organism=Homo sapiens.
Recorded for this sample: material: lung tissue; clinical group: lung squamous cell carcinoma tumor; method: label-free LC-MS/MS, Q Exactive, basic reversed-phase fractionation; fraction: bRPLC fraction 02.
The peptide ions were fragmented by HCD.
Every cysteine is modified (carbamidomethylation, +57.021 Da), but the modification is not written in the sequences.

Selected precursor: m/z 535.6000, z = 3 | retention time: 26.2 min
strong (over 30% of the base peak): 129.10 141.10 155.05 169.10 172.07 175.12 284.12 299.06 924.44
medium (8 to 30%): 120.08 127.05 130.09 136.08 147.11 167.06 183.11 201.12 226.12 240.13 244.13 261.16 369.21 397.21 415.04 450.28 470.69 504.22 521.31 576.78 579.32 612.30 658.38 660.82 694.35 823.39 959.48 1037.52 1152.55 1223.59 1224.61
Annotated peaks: F immonium at 120.08; int(PA-CO) at 141.10; b2-NH3 at 155.05; int(PA) at 169.10; b2 at 172.07; y1 at 175.12; int(PAD) at 284.12; int(LPAD) at 397.21; y3 at 450.28; y9 2+ at 576.78; y4 at 579.32; y10 2+ at 612.30; y11 2+ at 660.82; y5 at 694.35; y6 at 823.39; y7 at 924.44; y8 at 1037.52; y9 at 1152.55; y10 at 1223.59
Ranked matches:
- GNLPADITEDEFKR (0.99)
PTMs: none; Calculated monoisotopic mass: 1603.7842 Da; Protein's organism: Homo sapiens; Measured neutral mass: 1603.778 Da; Order not shown by the fragments: G1-N2, F12-K13